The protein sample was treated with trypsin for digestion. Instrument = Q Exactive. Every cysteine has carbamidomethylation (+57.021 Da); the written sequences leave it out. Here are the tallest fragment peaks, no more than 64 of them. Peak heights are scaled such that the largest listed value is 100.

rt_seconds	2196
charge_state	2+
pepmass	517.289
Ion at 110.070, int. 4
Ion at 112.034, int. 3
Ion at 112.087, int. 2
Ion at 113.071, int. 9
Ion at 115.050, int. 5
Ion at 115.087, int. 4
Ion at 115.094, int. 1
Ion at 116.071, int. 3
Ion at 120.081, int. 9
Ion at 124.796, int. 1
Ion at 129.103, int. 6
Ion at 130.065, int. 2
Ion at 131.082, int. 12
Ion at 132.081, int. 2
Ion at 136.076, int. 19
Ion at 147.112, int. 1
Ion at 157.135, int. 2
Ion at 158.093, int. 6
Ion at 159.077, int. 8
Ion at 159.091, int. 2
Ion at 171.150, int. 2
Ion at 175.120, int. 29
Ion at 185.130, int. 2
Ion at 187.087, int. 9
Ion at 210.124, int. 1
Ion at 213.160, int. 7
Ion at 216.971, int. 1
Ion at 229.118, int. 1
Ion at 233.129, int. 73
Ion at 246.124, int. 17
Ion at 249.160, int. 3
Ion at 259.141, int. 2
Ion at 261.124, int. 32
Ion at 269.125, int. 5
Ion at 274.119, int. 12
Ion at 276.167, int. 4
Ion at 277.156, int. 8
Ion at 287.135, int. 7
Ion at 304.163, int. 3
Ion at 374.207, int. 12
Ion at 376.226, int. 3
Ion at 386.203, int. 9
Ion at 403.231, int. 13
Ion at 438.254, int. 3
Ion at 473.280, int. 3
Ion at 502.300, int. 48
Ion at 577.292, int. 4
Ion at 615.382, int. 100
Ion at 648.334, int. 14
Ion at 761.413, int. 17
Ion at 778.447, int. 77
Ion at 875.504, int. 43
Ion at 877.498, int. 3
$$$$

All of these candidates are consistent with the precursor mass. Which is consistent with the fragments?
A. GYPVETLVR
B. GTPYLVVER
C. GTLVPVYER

Answer: B
Match counts for b and y ions: 1 for A, 9 for B and 5 for C.

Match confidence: 99%
Assigned peaks: y5 at 615.382; y6 at 778.447; int(PY-CO) at 233.129; y4 at 502.300; y7 at 875.504; int(PY) at 261.124; y1 at 175.120; imm. Y at 136.076; y3 at 403.231; a2 at 131.082; int(PYL) at 374.207; y3-NH3 at 386.203; b2 at 159.077; int(YL) at 277.156; y2-NH3 at 287.135; int(LV) at 213.160; y1-NH3 at 158.093; int(YL-CO) at 249.160; y2 at 304.163; y7++ at 438.254; int(YLV) at 376.226; int(PYLV) at 473.280; imm. R-NH3 at 112.087; int(VE) at 229.118